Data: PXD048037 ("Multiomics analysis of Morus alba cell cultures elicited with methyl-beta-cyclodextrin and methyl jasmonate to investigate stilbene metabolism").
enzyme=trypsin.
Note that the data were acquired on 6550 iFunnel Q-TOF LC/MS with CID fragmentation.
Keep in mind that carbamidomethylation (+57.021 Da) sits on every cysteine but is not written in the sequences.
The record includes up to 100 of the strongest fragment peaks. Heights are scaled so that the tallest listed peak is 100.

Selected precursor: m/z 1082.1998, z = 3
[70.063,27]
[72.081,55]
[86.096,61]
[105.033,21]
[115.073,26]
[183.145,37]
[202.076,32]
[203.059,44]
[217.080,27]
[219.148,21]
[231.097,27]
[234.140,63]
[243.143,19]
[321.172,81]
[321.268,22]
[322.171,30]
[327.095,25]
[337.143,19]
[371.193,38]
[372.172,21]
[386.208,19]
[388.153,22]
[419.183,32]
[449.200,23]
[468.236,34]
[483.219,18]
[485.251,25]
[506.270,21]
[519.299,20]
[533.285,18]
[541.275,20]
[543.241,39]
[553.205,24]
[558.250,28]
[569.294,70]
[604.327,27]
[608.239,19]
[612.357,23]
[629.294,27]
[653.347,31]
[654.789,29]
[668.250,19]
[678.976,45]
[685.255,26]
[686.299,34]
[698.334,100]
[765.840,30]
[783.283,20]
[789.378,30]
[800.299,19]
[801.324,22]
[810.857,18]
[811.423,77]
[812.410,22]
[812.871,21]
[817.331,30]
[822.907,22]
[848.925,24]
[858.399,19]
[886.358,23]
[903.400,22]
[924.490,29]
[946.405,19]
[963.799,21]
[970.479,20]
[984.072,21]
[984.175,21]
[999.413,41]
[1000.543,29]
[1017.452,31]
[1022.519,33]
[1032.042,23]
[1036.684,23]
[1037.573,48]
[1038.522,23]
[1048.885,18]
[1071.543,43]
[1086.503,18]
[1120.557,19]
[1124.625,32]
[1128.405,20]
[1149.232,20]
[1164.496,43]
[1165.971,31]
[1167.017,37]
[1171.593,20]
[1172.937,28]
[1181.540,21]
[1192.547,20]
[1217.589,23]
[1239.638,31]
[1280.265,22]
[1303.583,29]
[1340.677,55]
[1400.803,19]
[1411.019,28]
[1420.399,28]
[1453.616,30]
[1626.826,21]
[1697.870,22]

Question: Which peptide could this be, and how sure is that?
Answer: SDNNASDLSIFVGDLAADVTDSLLLETFSSK - 99%

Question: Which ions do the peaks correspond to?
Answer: 234.14: y2; 321.17: y3; 468.24: y4; 569.29: y5; 698.33: y6; 811.42: y7; 924.49: y8; 1037.57: y9; 519.30: y9 2+; 1124.63: y10; 1239.64: y11; 1340.68: y12; 848.93: y16 2+; 817.33: b8; 1017.45: b10; 1164.50: b11; 1032.04: y20-H2O 2+; 800.30: b8-NH3; 886.36: b9-H2O; 999.41: b10-H2O; 1303.58: b13-NH3; 72.08: imm(V); 86.10: imm(L/I)